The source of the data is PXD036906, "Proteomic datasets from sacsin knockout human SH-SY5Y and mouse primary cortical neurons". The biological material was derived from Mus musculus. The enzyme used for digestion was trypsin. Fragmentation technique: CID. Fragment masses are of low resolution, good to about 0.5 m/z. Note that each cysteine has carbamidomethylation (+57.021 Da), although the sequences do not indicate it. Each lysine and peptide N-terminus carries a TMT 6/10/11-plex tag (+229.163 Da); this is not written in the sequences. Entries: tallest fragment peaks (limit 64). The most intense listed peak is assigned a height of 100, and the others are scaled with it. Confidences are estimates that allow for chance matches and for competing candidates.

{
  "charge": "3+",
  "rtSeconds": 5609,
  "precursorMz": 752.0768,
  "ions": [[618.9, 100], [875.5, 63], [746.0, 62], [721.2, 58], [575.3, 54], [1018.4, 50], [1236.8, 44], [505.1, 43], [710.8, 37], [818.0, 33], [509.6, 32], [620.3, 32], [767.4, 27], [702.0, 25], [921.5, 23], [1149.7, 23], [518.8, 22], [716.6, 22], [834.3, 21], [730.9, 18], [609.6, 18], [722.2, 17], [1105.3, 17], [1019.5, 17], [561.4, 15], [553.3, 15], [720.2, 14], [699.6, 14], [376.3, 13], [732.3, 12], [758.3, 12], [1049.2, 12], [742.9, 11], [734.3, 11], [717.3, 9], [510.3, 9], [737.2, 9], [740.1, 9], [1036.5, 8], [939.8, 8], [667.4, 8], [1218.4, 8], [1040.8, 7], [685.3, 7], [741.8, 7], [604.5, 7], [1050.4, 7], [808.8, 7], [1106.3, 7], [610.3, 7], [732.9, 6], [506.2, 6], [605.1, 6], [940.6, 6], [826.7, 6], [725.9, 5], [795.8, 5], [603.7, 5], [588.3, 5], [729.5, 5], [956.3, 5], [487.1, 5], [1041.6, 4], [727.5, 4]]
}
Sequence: RLTECFLSPSLTDEK
Conf.: confident, 99%
Mods: only the fixed ones
Intensity explained: 71%
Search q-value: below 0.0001
Neutral mass: 2253.209 Da
Explained peaks: 618.9 -> b8(2+), 875.5 -> b13(2+), 746.0 -> p-18(3+), 721.2 -> y4, 575.3 -> b7(2+), 1018.4 -> y7, 505.1 -> y2, 710.8 -> b10(2+), 818.0 -> b12(2+), 509.6 -> y7(2+), 620.3 -> y3, 767.4 -> b11(2+), 702.0 -> b10-18(2+), 921.5 -> y6, 518.8 -> b6(2+), 834.3 -> y5, 609.6 -> y9(2+) or b8-18(2+), 722.2 -> y4 iso1, 1105.3 -> y8, 1019.5 -> y7 iso1, 553.3 -> y8(2+), 376.3 -> y1, 758.3 -> b11-18(2+), 1036.5 -> b6, 939.8 -> b14(2+), 667.4 -> b9(2+), 808.8 -> b12-18(2+), 1106.3 -> y8 iso1, 506.2 -> y2 iso1, 487.1 -> y2-18